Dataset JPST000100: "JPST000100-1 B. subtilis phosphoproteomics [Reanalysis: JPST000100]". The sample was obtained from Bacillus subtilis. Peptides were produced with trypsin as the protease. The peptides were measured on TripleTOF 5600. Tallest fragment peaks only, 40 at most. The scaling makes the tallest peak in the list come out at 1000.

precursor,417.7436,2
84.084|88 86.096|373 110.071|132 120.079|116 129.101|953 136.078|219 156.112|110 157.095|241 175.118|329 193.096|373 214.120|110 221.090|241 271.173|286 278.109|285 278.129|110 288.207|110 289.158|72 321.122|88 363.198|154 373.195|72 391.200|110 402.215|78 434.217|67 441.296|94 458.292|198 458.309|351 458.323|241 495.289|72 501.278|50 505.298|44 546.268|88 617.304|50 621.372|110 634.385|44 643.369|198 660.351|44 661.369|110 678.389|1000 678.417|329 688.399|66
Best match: GVGYGILR
Probability correct: 99%
Elemental formula: C38H63N11O10 | Backbone bonds with an ion: 5 of 7
Labelled peaks:
84.084|88[?] 86.096|373[immonium L/I] 110.071|132[?] 120.079|116[?] 129.101|953[a2] 136.078|219[immonium Y] 156.112|110[?] 157.095|241[b2] 175.118|329[y1] 193.096|373[internal-GY-CO] 214.120|110[b3] 221.090|241[internal-GY] 271.173|286[y2-NH3] 278.109|285[?] 278.129|110[?] 288.207|110[y2] 289.158|72[?] 321.122|88[?] 363.198|154[?] 373.195|72[?] 391.200|110[internal-GYGI] 402.215|78[?] 434.217|67[?] 441.296|94[?] 458.292|198[?] 458.309|351[y4] 458.323|241[?] 495.289|72[?] 501.278|50[?] 505.298|44[?] 546.268|88[?] 617.304|50[?] 621.372|110[y5] 634.385|44[?] 643.369|198[?] 660.351|44[?] 661.369|110[y6-NH3] 678.389|1000[y6] 678.417|329[?] 688.399|66[?]